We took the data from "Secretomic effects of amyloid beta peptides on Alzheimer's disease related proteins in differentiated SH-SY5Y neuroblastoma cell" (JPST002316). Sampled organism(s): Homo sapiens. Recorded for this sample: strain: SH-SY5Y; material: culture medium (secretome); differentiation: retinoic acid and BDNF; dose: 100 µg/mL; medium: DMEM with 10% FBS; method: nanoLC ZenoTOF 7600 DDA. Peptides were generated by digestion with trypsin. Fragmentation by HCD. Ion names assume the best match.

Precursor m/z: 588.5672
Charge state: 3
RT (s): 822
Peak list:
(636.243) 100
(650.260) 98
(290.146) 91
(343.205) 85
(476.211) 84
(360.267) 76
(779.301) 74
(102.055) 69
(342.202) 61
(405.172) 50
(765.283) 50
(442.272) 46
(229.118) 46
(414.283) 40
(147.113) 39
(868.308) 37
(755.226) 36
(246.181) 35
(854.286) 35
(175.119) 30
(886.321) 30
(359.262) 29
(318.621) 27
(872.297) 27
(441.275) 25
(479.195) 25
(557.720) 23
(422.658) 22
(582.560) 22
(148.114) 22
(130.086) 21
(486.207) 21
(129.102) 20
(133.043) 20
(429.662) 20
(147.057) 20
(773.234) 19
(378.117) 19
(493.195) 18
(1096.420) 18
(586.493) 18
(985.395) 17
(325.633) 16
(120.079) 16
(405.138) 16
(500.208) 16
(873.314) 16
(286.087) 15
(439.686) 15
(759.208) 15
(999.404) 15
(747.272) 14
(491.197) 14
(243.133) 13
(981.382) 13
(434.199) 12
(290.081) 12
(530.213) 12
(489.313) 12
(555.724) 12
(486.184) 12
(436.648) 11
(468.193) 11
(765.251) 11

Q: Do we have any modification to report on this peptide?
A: Yes, it has carbamidomethylation on C2, carbamidomethylation on C3 and propionamide on C10.

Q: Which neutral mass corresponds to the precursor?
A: 1762.680 Da, i.e. (m/z − 1.00728) × 3.

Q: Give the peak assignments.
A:
175.119  y1+ +R
290.146  y2+ +D
405.172  y3+ +D
476.211  y4+ +A
650.260  y5+ +C[Propionamide]
325.633  y5++
779.301  y6+ +E
290.081  b2+ +EC[Carbamidomethyl]
759.208  b6+
872.297  b7+ +L
436.648  b7++
985.395  b8+ +L
493.195  b8++
557.720  b9++ +E
854.286  b7-H2O+
1096.420  b9-H2O+
102.055  a1+
582.560  prec-H2O+++
342.202  DLL internal
133.043  immonium C(cam)

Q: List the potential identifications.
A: EC[Carbamidomethyl]C[Carbamidomethyl]HGDLLEC[Propionamide]ADDR (prob. 90%)

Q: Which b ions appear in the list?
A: b2, b6, b7, b8 and b9.